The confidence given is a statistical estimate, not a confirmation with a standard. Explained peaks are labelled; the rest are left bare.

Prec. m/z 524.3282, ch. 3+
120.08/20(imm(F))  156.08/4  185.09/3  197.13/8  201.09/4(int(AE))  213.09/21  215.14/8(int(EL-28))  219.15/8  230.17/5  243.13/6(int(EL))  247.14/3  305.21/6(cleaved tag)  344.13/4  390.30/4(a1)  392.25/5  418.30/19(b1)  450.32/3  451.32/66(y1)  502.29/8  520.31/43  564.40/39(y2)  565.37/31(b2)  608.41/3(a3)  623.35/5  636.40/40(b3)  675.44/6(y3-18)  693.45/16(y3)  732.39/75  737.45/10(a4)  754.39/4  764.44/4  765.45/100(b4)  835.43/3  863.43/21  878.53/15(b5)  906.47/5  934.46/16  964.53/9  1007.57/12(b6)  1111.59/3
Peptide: (+304.21)-LFAELEIK(+304.21)
Posterior probability: 99%
Competing matches: none
Modifications: a TMTpro tag on the N-terminus and a TMTpro tag on K8
Chemical formula: C62[13C]14H125N11[15N]4O19
Error: +0.0 ppm
Matched intensity: 61%
Cleavages seen: 7 of 7
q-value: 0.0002
Protein match: DnaJ homolog subfamily C member 8 (Dnajc8, Q642C0)
Residues: 169-176
Observed mass: 1569.963 Da
Order not fixed by the main ion series: none

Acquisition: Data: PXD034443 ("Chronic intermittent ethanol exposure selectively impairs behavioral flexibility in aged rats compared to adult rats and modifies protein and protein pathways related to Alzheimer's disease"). Sample from Rattus norvegicus. Experimental condition: material: hippocampus; time: young adult (8 weeks old at start); tmt mix: ethanol gavage and water gavage rats; fraction: 11. Digestion enzyme: trypsin. Source instrument: Q Exactive HF.